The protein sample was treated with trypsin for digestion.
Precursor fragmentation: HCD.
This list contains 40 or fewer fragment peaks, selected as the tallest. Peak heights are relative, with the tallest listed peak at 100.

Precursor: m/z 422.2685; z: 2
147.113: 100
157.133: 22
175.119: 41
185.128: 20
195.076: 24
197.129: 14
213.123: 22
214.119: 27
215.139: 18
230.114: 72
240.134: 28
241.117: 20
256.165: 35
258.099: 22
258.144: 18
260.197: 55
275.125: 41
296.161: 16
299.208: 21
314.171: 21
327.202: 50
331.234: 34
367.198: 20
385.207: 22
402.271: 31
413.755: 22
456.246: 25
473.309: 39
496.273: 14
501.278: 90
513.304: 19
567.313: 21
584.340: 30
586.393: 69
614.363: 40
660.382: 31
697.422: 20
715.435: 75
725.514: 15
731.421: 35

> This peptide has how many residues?
8 amino acid residues.

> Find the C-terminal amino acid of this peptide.
K, lysine.

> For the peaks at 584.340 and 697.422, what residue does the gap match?
Spacing 113.082 -> leucine or isoleucine (L/I), residue mass 113.084.

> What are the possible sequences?
1. KELAAALK	99%

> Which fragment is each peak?
147.11  y1
157.13  int LA-CO
185.13  int LA
213.12  b4-NH3++
214.12  int AAA
240.13  b2-H2O
241.12  b2-NH3
256.17  int LAA
258.14  b2
260.20  y2
296.16  int ELA-H2O
314.17  int ELA
327.20  int LAAA
331.23  y3
385.21  int ELAA
402.27  y4
413.76  precursor-NH3++
473.31  y5
496.27  b5-NH3
513.30  b5
567.31  b6-NH3
584.34  b6
586.39  y6
697.42  b7
715.44  y7

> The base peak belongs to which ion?
The m/z 147.113 peak is y1, meaning the last residue (K), charge 1+.